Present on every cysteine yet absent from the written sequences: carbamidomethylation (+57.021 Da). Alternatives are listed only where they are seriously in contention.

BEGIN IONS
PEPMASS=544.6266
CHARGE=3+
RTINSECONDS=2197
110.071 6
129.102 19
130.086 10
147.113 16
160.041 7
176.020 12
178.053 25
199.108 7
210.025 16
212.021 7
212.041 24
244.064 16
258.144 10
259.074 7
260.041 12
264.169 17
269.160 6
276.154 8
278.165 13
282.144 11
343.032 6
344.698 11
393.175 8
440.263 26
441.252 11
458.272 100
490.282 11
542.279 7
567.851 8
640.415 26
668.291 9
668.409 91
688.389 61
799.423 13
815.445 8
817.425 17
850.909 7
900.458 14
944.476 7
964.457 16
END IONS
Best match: RITSPLM(+15.99)EPTTIEK
P(correct): 99%
Other candidates: none close
Modifications: oxidation on M7; Elemental formula: C70H122N18O24S; Precursor error: -1.2 ppm
Assigned peaks:
mz,ion
147.113,y1
276.154,y2
490.282,y4
688.389,y6
344.698,y6^2
817.425,y7
964.457,y8
458.272,b4
278.165,b5^2
668.409,b6
815.445,b7
944.476,b8
129.102,y1-18
130.086,y1-17
258.144,y2-18
799.423,y7-18
440.263,b4-18
441.252,b4-17
269.160,b5-18^2
640.415,a6
199.108,PT internal
542.279,PTTIE internal

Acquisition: Digestion was done with trypsin. Instrument used: Q Exactive. Fragmentation used: HCD.